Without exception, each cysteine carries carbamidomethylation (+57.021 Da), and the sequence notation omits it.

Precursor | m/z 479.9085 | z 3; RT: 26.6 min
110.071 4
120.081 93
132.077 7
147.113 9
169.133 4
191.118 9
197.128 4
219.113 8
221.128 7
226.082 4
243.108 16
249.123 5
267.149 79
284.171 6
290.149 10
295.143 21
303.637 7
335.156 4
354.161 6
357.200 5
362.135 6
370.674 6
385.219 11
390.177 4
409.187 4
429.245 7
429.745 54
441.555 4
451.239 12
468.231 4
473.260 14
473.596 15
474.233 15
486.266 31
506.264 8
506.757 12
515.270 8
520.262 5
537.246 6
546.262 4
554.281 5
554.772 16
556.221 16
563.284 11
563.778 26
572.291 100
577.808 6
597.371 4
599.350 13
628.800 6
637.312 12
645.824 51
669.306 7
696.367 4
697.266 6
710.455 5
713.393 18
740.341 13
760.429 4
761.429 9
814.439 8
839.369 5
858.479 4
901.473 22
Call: FFNQSTNLTTHK
Confidence: 99%
Modified residues: none
Share of listed intensity explained: 66%
Backbone bonds with an ion: 11 of 11
Neutral mass: 1436.704 Da
Order taken from the database: none
Assigned peaks: immonium H at 110.071; immonium F at 120.081; y1 at 147.113; int(NQ) at 243.108; a2 at 267.149; y2 at 284.171; b2 at 295.143; y6++ at 357.200; y3 at 385.219; int(FNQ) at 390.177; b3 at 409.187; y8++ at 451.239; parent-NH3+++ at 474.233; y4 at 486.266; y9-H2O++ at 506.264; y9-NH3++ at 506.757; y9++ at 515.270; b4 at 537.246; y10-H2O++ at 563.284; y10-NH3++ at 563.778; y10++ at 572.291; y5 at 599.350; y11++ at 645.824; y6-NH3 at 696.367; y6 at 713.393; y7 at 814.439; b7 at 839.369; y8 at 901.473

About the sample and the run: Which fragmentation method? HCD. These are synthetic peptides, not a digest.